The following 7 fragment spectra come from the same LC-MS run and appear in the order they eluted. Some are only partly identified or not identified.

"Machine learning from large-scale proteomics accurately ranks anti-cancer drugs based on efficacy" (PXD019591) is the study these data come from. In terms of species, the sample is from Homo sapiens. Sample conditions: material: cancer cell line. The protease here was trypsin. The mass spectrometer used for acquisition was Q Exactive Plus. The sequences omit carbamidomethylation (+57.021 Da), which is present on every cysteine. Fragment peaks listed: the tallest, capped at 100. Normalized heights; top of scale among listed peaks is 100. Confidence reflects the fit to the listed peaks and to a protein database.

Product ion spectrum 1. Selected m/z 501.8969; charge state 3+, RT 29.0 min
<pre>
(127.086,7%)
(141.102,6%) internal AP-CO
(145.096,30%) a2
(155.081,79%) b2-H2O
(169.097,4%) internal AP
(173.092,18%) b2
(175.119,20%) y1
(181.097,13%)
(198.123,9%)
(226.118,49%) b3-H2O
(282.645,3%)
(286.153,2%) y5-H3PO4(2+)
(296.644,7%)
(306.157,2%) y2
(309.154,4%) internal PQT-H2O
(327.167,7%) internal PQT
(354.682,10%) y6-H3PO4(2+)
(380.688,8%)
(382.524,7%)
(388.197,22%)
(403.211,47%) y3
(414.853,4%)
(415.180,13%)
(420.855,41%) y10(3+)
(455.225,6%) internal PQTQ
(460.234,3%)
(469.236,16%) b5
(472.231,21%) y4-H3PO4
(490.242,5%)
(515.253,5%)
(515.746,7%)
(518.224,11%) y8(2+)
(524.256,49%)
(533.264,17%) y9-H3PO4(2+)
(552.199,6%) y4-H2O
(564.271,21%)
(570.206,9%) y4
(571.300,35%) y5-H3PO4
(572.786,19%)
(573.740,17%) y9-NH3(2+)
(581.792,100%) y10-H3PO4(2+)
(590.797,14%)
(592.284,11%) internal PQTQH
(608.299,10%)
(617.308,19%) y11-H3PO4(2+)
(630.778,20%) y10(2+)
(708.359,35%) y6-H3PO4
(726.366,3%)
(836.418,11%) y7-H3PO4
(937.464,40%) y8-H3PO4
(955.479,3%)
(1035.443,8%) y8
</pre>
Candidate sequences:
* ATAPQTQHVS(ph)PMR | 99%

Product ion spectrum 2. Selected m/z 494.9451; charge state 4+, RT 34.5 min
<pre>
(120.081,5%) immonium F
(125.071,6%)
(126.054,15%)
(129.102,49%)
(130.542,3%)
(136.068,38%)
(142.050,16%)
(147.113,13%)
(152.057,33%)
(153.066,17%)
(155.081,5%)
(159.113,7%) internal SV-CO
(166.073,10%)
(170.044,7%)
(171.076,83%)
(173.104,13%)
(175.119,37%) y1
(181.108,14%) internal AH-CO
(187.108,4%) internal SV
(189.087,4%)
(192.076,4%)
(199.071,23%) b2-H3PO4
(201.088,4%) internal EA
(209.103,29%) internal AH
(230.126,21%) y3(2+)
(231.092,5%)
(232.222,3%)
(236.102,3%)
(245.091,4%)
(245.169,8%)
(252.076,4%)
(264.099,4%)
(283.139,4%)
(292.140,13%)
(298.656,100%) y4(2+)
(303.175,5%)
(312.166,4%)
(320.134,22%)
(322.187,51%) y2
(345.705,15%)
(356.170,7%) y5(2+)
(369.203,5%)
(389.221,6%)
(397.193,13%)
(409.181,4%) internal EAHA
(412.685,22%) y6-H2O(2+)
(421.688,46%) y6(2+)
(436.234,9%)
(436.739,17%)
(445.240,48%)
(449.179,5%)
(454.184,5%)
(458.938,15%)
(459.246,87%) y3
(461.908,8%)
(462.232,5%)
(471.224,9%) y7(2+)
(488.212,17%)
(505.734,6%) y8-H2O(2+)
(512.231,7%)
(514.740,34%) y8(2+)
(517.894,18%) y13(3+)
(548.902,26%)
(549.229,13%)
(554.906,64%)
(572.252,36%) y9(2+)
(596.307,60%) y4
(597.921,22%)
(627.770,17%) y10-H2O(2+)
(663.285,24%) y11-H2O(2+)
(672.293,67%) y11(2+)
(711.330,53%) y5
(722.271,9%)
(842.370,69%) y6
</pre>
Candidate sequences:
* S(ph)EEAHAEDSVMDHHFR | 99%

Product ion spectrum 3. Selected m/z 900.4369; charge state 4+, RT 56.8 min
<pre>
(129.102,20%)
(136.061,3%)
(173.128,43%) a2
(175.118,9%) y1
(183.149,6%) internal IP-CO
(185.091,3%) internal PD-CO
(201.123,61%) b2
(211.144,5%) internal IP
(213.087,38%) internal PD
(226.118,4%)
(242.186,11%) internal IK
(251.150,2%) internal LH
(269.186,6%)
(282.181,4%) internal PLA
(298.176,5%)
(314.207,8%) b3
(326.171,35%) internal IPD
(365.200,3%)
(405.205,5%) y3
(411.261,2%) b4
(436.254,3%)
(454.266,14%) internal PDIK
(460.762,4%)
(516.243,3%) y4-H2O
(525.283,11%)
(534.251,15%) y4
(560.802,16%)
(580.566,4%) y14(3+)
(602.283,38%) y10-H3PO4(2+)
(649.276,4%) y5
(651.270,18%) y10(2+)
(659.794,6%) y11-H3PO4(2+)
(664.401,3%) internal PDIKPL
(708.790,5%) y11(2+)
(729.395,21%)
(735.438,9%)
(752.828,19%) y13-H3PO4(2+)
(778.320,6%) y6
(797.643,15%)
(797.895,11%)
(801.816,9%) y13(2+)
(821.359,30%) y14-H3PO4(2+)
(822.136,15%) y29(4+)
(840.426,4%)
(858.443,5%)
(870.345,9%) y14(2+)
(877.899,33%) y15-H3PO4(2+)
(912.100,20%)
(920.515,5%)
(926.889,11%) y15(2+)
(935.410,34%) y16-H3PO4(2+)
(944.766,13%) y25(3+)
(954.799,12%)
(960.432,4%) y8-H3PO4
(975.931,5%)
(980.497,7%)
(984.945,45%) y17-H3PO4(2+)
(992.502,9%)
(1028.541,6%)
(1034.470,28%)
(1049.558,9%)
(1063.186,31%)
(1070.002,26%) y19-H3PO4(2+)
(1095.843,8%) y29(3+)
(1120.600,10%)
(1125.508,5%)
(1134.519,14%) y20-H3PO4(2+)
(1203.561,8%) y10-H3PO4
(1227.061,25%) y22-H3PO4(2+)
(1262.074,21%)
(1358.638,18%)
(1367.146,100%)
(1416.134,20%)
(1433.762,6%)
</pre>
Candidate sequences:
* SLIPDIKPLAGQEAVVDLHADDSRIS(ph)EDETER | 98%

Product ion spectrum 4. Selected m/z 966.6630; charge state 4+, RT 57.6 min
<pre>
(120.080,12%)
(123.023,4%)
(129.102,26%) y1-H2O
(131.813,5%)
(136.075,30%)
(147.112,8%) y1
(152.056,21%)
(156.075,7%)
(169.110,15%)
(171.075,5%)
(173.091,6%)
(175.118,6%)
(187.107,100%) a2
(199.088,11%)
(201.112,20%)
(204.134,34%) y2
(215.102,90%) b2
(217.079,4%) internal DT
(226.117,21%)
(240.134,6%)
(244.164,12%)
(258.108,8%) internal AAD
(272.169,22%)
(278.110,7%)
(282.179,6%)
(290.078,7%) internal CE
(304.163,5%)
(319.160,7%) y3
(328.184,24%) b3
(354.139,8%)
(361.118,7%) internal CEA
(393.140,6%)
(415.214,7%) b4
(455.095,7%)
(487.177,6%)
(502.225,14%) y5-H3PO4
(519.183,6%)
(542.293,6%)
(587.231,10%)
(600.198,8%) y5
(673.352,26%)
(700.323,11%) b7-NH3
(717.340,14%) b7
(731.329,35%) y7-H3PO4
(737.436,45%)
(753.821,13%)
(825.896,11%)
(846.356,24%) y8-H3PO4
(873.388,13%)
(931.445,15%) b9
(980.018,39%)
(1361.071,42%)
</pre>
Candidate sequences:
* DVISNTSDVIGTCEAADVAQKVDEDSAEDTQS(ph)NDGK | 90%

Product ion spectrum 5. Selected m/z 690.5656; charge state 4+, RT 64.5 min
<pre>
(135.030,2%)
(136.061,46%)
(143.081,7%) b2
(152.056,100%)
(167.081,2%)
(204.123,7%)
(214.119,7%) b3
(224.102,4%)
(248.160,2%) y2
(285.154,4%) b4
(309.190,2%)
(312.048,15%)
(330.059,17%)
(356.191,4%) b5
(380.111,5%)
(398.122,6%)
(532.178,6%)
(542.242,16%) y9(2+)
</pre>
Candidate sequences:
* AAAAAAAATMALAAPSS(ph)PTPES(ph)PTMLTK | 25%
* AAAAAAAATMALAAPSSPT(ph)PES(ph)PTMLTK | 5%
* AAAAAAAATMALAAPS(ph)SPTPES(ph)PTMLTK | 5%
* AAAAAAAAT(ph)MALAAPSSPTPES(ph)PTMLTK | 5%

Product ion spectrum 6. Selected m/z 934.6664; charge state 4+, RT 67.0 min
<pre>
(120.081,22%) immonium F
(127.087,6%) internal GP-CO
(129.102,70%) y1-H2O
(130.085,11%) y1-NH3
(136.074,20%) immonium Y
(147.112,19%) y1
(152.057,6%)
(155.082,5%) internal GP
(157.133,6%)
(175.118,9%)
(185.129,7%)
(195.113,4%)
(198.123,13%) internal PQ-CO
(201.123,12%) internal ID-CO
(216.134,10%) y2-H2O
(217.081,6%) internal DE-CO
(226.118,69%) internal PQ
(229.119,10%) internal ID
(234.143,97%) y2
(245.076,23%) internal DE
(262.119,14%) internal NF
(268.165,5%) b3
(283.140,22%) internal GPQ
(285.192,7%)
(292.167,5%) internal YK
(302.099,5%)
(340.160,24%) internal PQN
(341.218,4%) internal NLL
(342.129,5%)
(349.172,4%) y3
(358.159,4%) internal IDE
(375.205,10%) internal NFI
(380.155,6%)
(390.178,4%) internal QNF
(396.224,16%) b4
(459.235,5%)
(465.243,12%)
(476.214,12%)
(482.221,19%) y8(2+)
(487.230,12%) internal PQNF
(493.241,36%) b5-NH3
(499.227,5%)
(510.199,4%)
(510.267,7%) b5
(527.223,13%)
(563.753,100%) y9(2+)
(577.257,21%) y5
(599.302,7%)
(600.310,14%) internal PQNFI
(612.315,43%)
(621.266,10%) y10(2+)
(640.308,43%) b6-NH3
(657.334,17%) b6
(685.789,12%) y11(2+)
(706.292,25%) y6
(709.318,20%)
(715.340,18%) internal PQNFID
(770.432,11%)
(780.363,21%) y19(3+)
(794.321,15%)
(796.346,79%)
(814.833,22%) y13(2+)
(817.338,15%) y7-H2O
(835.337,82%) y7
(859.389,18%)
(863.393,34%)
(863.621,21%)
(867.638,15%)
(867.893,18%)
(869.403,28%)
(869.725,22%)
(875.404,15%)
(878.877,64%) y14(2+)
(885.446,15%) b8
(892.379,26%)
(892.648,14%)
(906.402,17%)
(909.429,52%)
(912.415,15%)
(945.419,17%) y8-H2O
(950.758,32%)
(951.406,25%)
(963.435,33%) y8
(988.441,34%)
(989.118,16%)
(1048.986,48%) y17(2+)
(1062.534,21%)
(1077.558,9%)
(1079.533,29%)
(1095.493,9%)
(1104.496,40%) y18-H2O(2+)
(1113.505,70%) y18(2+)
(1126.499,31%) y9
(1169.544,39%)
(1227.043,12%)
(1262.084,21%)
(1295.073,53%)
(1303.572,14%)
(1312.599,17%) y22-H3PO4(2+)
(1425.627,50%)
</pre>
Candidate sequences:
* LGPQNFIDETS(ph)DIENLLKEEEDYKEENNDSK | 80%
* LGPQNFIDET(ph)SDIENLLKEEEDYKEENNDSK | 20%

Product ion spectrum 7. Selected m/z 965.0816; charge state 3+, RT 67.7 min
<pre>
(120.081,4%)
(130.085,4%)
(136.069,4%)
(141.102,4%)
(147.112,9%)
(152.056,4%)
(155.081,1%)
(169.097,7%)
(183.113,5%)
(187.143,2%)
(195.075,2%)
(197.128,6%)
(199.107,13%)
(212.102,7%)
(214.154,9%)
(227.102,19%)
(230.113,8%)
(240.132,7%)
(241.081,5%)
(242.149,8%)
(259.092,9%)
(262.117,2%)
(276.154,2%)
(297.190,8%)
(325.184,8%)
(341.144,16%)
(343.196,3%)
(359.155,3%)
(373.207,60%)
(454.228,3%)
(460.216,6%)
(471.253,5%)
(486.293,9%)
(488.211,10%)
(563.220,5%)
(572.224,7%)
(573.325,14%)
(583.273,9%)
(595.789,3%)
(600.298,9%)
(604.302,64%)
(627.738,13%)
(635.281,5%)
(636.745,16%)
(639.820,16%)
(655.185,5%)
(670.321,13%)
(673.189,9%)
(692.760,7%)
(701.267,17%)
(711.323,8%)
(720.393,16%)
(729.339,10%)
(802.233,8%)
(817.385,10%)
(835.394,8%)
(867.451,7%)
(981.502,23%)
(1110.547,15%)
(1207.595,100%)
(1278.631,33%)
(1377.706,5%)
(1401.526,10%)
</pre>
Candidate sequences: unknown